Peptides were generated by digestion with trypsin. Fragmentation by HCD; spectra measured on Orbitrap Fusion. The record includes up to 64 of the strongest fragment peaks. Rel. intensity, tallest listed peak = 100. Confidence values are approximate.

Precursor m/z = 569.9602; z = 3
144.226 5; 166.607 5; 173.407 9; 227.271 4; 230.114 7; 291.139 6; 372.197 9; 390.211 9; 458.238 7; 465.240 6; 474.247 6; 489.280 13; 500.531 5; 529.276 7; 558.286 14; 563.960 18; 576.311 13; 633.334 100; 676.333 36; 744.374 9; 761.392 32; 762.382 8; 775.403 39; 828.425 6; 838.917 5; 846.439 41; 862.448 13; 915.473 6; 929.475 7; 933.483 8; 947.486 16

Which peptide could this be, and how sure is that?
#1 KGTPYEVATQGSVNTR [0.99]

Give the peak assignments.
390.211	y3
489.280	y4
576.311	y5
633.334	y6
761.392	y7
862.448	y8
933.483	y9
676.333	b6
775.403	b7
846.439	b8
947.486	b9
474.247	b9^2
372.197	y3-H2O
915.473	y9-H2O
458.238	y9-H2O^2
529.276	b5-H2O
828.425	b8-H2O
929.475	b9-H2O
465.240	b9-H2O^2
563.960	p-H2O^3
230.114	int. TQ

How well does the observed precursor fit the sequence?
A theoretical m/z of 569.9602 puts the error at 0.0 ppm.

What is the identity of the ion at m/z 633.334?
m/z 633.334: y6, the last 6 residues (GSVNTR), charge 1+.

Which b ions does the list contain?
b6, b7, b8 and b9.